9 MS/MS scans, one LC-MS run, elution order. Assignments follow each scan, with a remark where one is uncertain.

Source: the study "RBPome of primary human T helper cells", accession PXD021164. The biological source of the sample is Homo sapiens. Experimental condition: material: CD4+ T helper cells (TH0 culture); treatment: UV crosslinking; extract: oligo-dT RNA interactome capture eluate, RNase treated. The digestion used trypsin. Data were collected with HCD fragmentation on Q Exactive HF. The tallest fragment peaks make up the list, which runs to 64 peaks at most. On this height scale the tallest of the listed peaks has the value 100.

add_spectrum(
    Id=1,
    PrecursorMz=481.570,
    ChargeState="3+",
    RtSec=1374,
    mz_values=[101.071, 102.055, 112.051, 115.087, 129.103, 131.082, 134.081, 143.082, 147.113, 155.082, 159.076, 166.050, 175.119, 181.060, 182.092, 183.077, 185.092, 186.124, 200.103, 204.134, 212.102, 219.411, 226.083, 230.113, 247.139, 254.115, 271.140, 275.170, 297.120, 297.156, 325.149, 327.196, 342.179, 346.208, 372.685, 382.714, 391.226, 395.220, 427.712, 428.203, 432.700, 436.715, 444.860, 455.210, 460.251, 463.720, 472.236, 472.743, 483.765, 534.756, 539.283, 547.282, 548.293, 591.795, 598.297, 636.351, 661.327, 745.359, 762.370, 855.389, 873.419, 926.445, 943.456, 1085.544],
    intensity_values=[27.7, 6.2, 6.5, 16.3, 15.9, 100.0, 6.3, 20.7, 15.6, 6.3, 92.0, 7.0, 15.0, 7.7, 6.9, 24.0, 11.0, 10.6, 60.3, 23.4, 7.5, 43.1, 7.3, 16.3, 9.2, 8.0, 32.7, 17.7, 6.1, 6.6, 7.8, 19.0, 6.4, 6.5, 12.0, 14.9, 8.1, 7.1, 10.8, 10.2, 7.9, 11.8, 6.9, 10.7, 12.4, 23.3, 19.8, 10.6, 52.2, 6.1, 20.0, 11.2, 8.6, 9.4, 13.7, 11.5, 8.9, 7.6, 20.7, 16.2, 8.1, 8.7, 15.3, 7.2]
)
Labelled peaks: {"101.071": "imm. Q", "115.087": "internal-AA-CO", "129.103": "y1-H2O", "131.082": "a2", "143.082": "internal-AA", "147.113": "y1", "159.076": "b2", "186.124": "y2-H2O", "200.103": "internal-AQ", "204.134": "y2", "212.102": "b3-H2O", "230.113": "b3", "271.140": "internal-AAQ", "275.170": "y3", "342.179": "internal-AAQA", "346.208": "y4", "372.685": "y8++", "427.712": "y9-H2O++", "428.203": "y9-NH3++", "436.715": "y9++", "460.251": "y5", "463.720": "y10-NH3++", "472.236": "y10++", "534.756": "y12-NH3++", "547.282": "y6", "598.297": "y13-H2O++", "661.327": "y7", "855.389": "y9-NH3", "943.456": "y10", "1085.544": "y12"}
Leading candidate: SAAQAAAQT(-h2o)NSNAAGK (0.55)

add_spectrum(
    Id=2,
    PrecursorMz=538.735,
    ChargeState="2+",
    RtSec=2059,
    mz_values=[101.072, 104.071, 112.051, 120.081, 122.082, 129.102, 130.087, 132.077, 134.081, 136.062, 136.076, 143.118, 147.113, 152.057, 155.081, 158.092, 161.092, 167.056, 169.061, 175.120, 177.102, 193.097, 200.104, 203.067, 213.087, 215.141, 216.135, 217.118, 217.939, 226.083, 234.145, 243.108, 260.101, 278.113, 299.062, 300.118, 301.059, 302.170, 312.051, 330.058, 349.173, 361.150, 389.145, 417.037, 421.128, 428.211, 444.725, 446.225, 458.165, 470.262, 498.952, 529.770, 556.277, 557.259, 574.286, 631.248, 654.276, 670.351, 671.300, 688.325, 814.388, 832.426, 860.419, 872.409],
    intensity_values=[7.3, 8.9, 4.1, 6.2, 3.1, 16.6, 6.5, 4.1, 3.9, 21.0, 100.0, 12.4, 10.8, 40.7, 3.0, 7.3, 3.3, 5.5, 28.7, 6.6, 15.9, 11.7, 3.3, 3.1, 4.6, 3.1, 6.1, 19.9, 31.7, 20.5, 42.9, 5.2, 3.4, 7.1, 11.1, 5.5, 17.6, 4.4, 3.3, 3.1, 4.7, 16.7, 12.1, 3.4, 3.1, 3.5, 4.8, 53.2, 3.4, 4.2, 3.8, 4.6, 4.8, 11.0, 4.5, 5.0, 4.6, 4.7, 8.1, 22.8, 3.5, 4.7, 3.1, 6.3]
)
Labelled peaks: {"101.072": "imm. Q", "129.102": "y1-H2O", "130.087": "y1-NH3", "136.076": "imm. Y", "147.113": "y1", "169.061": "b2", "203.067": "internal-DS", "213.087": "internal-PD", "216.135": "y2-H2O", "217.118": "y2-NH3", "226.083": "b3", "234.145": "y2", "243.108": "internal-NQ", "278.113": "internal-YN", "300.118": "internal-PDS", "349.173": "y3", "361.150": "a4", "389.145": "b4", "428.211": "y4-H2O", "446.225": "y4", "556.277": "y5-H2O", "557.259": "y5-NH3", "574.286": "y5", "631.248": "b6", "671.300": "y6-NH3", "688.325": "y6"}
Leading candidate: AD(-h2o)GYNQPDSK (0.90)
Molecular formula: C45H65N13O18; Calculated mass: 1075.4571 Da

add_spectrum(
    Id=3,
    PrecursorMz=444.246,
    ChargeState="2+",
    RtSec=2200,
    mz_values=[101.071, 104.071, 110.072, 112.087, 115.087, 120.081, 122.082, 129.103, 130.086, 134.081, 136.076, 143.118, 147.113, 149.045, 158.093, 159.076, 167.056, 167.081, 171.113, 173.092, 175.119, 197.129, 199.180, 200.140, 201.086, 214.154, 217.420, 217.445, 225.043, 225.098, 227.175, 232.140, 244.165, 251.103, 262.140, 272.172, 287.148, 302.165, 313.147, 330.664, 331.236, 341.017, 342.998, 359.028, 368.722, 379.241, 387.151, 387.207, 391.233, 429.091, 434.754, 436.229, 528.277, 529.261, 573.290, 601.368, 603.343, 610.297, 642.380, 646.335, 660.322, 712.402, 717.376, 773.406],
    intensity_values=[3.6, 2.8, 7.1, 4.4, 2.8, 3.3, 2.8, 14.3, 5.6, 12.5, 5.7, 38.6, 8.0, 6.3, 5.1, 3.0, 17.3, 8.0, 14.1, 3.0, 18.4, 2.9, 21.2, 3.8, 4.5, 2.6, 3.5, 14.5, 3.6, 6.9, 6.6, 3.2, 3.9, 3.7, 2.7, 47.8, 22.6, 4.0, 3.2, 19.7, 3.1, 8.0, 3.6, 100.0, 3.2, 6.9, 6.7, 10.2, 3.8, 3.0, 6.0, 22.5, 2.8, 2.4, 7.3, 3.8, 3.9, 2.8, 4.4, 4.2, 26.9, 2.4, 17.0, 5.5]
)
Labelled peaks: {"110.072": "imm. H", "112.087": "imm. R-NH3", "120.081": "imm. F", "158.093": "y1-NH3", "175.119": "y1", "199.180": "a2", "227.175": "b2", "287.148": "y5++", "330.664": "y6++", "387.207": "y7++", "436.229": "y4", "573.290": "y5", "660.322": "y6", "773.406": "y7"}
Leading candidate: ILSHGGFR at M+1 (0.25); or AVAEE(cam)LAK (0.20); or AVAE(cam)ELAK (0.20)

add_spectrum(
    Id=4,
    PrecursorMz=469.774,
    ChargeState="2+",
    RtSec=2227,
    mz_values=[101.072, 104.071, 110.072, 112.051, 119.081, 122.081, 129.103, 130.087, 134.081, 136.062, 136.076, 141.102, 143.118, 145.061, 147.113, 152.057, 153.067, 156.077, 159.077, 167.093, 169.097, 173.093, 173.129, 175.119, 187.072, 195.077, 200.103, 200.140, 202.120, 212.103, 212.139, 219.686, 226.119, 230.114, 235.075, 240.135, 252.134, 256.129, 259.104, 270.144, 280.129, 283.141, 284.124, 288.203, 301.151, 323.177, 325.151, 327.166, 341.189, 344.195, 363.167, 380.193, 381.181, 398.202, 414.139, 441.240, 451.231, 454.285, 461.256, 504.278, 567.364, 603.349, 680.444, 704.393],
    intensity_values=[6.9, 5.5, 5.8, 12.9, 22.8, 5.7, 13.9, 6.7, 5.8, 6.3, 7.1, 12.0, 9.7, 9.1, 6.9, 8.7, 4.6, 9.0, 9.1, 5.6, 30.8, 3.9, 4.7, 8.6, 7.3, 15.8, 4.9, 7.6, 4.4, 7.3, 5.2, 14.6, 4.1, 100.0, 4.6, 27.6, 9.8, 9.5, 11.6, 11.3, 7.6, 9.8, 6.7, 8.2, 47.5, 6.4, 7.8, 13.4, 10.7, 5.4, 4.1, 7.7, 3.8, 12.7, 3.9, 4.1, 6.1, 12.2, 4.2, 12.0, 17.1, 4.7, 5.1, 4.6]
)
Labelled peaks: {"110.072": "imm. H", "129.103": "y1-H2O", "130.087": "y1-NH3", "145.061": "b2", "147.113": "y1", "259.104": "b3", "341.189": "y2", "454.285": "y3", "461.256": "precursor-NH3++", "567.364": "y4", "680.444": "y5"}
Leading candidate: SGNILLH(cam)K (0.40)

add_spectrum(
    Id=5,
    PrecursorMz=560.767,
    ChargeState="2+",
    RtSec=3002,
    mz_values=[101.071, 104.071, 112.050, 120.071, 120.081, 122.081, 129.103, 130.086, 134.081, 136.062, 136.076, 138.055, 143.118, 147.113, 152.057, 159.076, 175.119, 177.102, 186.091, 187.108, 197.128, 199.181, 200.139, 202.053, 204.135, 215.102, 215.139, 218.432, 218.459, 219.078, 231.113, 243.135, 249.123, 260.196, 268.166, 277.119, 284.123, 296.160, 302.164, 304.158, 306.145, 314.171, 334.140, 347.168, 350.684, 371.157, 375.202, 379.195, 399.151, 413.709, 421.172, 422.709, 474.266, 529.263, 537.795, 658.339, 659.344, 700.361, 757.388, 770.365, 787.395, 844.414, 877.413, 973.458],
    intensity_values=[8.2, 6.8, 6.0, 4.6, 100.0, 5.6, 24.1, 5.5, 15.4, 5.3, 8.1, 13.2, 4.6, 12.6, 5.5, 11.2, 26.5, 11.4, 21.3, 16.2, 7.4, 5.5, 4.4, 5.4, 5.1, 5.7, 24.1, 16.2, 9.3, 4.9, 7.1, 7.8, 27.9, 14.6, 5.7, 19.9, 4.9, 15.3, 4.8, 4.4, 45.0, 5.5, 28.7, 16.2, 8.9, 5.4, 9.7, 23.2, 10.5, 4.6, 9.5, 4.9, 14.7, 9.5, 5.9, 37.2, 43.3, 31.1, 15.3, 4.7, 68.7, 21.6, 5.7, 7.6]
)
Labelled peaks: {"120.081": "imm. F", "175.119": "y1", "304.158": "y2", "306.145": "a2", "334.140": "b2", "350.684": "y6++", "371.157": "internal-E(cam)SP", "375.202": "y3", "421.172": "b3", "474.266": "y4", "700.361": "y6", "770.365": "y7-NH3", "787.395": "y7", "973.458": "y8"}
Leading candidate: FE(cam)SPEVAER (0.65)

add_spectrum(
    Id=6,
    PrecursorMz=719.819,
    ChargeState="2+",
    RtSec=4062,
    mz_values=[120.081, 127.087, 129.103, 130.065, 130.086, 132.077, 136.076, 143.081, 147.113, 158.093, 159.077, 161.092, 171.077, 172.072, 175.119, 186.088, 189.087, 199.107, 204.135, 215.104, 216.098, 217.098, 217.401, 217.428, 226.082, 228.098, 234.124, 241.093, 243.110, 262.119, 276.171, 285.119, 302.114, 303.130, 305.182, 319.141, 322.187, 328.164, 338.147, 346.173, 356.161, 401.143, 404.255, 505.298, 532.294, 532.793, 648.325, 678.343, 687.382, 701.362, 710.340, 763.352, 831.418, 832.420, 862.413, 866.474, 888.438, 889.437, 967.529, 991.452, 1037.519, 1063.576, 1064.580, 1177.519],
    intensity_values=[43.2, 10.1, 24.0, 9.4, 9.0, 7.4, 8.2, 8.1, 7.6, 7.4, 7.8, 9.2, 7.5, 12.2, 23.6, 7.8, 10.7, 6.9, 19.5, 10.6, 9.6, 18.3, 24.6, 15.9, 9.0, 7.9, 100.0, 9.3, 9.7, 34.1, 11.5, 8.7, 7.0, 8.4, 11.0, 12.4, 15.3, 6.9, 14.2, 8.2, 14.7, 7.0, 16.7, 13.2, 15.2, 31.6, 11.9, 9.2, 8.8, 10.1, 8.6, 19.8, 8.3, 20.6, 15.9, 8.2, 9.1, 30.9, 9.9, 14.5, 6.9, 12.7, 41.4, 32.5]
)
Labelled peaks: {"120.081": "imm. F", "129.103": "y1-H2O", "130.086": "y1-NH3", "147.113": "y1", "234.124": "a2", "262.119": "b2", "302.114": "b3-NH3", "319.141": "b3", "648.325": "y5", "763.352": "y6", "862.413": "y7", "991.452": "y8", "1177.519": "y10"}
Leading candidate: NFGEEVDDE(cam)SLK (0.35); or NFGEEVDD(cam)ESLK (0.25)
Same sequence; the site is what is uncertain.

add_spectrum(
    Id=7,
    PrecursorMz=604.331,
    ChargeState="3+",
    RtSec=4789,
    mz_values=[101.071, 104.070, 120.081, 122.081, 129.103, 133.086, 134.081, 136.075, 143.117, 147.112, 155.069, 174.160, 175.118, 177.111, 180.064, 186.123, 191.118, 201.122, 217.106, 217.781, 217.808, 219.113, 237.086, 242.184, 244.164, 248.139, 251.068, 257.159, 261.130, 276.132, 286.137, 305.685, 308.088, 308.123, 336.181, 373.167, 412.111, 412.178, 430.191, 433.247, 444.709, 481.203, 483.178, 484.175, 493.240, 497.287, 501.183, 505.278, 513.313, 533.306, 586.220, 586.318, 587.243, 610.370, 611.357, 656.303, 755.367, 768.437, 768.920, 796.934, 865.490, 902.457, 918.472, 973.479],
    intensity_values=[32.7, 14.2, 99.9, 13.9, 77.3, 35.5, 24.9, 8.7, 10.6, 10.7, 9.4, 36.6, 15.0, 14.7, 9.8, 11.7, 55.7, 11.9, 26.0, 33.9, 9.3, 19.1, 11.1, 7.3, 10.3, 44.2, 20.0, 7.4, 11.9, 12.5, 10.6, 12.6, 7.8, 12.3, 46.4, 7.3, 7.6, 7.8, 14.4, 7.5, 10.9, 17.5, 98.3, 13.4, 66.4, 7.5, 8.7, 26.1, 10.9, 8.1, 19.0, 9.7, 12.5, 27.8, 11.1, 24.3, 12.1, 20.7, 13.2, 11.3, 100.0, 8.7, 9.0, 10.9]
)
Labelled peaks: {"120.081": "imm. F", "175.118": "y1", "191.118": "a2", "219.113": "b2", "248.139": "a3", "257.159": "y5++", "276.132": "b3", "305.685": "y6++", "430.191": "internal-SGID(cam)", "433.247": "y9++", "497.287": "y10++", "513.313": "y5", "610.370": "y6", "768.437": "y8", "796.934": "y16++", "865.490": "y9"}
Leading candidate: AFGSGID(cam)IKPGTPPIAGR (0.25)

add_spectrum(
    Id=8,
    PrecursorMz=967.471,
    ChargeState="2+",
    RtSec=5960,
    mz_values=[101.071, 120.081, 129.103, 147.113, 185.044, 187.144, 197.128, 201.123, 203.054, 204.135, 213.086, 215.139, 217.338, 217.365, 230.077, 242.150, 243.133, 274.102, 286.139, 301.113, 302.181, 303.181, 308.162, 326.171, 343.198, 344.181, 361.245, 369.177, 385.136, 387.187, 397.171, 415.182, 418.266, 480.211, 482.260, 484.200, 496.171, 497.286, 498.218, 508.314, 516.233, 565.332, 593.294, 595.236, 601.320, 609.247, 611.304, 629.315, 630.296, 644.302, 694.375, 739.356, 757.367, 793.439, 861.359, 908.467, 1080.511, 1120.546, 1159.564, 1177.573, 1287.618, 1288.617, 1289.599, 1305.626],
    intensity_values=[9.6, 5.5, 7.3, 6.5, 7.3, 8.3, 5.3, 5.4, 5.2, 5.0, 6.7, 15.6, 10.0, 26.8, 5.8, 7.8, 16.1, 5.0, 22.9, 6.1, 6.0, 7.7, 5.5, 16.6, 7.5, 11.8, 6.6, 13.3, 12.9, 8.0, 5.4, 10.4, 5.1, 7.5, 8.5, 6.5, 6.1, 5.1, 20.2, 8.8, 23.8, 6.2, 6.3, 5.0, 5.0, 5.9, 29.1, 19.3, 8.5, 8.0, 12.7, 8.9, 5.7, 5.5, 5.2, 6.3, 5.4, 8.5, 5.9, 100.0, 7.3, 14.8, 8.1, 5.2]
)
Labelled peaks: {"101.071": "imm. Q", "120.081": "imm. F", "129.103": "y1-H2O", "147.113": "y1", "187.144": "internal-TL-CO", "197.128": "internal-TL-H2O", "215.139": "internal-TL", "242.150": "internal-LQ", "243.133": "internal-LE", "286.139": "b3", "326.171": "internal-LET-H2O", "343.198": "internal-TLQ", "344.181": "internal-LET", "361.245": "y3", "385.136": "internal-PGDD", "387.187": "a4", "397.171": "b4-H2O", "415.182": "b4", "484.200": "internal-PGDDV", "498.218": "b5-H2O", "508.314": "y4", "516.233": "b5", "601.320": "a6", "611.304": "b6-H2O", "629.315": "b6", "644.302": "y11-H2O++", "694.375": "y5", "739.356": "b7-H2O", "757.367": "b7", "793.439": "y6", "908.467": "y7", "1080.511": "y9", "1159.564": "y10-H2O", "1177.573": "y10", "1287.618": "y11-H2O", "1288.617": "y11-NH3", "1305.626": "y11"}
Leading candidate: GDLETLQPGDDVE(cam)FTIK (0.70)

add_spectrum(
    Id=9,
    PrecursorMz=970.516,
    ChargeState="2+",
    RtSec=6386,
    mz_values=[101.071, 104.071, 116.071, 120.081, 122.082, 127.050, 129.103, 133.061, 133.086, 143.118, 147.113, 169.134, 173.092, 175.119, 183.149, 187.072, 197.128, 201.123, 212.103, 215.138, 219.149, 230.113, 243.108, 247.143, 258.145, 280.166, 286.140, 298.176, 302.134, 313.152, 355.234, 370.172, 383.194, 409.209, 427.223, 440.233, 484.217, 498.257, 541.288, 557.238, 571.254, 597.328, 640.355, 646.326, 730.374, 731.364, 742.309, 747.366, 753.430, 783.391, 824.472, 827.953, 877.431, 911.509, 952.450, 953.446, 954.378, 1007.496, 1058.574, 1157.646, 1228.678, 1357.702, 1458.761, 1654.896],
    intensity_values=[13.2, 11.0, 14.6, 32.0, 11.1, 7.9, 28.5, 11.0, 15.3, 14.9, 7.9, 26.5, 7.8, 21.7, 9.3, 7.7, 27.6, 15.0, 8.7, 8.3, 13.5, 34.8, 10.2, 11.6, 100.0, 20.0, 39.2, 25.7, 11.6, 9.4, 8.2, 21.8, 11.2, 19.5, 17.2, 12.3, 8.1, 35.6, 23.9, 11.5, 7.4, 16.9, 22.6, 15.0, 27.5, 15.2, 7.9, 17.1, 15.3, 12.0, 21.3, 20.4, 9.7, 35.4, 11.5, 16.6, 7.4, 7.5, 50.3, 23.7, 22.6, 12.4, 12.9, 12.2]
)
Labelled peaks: {"120.081": "imm. F", "169.134": "internal-PV-CO", "175.119": "y1", "197.128": "internal-PV", "201.123": "internal-VT", "219.149": "internal-VF-CO", "247.143": "internal-VF", "258.145": "a2", "280.166": "internal-PVT-H2O", "286.140": "b2", "298.176": "internal-PVT", "302.134": "internal-TEA", "383.194": "b3", "427.223": "internal-PVTE", "440.233": "y4", "498.257": "internal-PVTEA", "541.288": "y5", "597.328": "internal-PVTEAV", "640.355": "y6", "753.430": "y7", "783.391": "b7", "824.472": "y8", "827.953": "y16++", "911.509": "y9", "1058.574": "y10", "1157.646": "y11", "1228.678": "y12", "1458.761": "y14", "1654.896": "y16"}
Leading candidate: (cam)-DLPVTEAVFSALVTGHAR (0.60); or D(cam)LPVTEAVFSALVTGHAR (0.10)
Same sequence; the site is what is uncertain.